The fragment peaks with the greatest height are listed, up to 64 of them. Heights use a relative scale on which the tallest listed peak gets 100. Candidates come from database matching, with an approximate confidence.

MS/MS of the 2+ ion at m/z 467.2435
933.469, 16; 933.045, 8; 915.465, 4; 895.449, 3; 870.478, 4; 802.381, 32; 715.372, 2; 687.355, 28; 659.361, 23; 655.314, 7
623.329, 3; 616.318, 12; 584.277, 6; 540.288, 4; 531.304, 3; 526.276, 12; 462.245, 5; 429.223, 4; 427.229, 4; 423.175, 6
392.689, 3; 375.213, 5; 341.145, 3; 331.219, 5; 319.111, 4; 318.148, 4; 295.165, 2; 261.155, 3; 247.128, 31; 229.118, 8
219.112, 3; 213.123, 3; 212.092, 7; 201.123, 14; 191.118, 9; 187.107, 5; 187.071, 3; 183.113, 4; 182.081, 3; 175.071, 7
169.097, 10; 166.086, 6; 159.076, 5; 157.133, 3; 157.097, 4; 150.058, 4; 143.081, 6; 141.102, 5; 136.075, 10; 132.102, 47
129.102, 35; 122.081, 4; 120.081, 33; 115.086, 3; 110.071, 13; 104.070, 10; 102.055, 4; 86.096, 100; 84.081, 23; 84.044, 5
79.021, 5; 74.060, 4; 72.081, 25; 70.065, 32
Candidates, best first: {"FARSPGADL": "99%"}
Modified residues: none
Chemical formula: C41H64N12O13
Calculated mass: 932.4716 Da
Bond coverage: 6 of 8
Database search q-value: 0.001
Taxon: Homo sapiens
Measured neutral mass: 932.472 Da
Assigned peaks:
70.065 → imm. P
86.096 → imm. L/I
120.081 → imm. F
132.102 → y1
159.076 → internal-AD-CO
187.071 → internal-AD
191.118 → a2
219.112 → b2
229.118 → y2-H2O
247.128 → y2
341.145 → internal-PGAD
375.213 → b3
392.689 → b8-H2O^2
462.245 → b4
616.318 → b6
659.361 → a7
687.355 → b7
715.372 → y7
802.381 → b8

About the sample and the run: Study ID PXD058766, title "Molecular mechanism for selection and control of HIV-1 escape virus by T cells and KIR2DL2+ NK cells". The study's record names Homo sapiens and Human immunodeficiency virus 1. Recorded for this sample: strain: CD4.221-C*12:02; material: B lymphoblastoid cells; treatment: HIV-1 NL4-3 infection; genotype: virus wild type; time: 3 days post infection; extract: HLA class I peptides (W6/32 immunoprecipitation); fraction: odd fraction pool. Sample preparation did not include digestion with a protease. These spectra were measured on Q Exactive HF.